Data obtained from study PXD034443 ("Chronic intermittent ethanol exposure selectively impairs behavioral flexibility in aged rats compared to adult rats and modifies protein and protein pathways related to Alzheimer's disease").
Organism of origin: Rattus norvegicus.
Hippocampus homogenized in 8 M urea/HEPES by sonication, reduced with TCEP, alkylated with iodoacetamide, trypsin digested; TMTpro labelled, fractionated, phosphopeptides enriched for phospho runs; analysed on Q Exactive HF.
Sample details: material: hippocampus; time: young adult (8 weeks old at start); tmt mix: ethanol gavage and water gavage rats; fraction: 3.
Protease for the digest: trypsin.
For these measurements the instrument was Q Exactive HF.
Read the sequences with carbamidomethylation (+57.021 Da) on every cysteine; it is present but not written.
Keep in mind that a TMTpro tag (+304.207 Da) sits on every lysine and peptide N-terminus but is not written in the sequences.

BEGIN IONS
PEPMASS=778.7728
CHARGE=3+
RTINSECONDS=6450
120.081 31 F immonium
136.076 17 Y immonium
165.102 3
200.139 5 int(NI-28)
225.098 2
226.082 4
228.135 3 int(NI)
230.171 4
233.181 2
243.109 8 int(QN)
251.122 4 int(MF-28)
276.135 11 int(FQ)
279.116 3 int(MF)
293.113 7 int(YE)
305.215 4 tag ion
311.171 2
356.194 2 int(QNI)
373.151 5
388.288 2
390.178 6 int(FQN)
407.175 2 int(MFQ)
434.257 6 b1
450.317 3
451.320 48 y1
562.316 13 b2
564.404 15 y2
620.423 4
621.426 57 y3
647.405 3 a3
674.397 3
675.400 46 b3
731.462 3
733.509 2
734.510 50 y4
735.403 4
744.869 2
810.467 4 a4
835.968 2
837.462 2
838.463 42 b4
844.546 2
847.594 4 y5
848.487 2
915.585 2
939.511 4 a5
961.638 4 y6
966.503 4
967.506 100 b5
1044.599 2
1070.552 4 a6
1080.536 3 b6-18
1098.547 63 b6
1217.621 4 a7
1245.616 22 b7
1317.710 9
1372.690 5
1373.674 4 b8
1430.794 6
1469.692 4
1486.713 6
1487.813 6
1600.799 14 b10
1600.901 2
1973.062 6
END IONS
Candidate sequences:
* EQLYEMFQNILGIK (confidence 99%)
PTMs: only the fixed ones
Molecular formula: C95[13C]14H174N20[15N]4O29S
Calculated monoisotopic mass: 2333.2950 Da
Explained intensity: 85%
Bond coverage: 13 of 13
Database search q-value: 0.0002
Species: Rattus norvegicus
Measured neutral mass: 2333.297 Da
Order taken from the database: none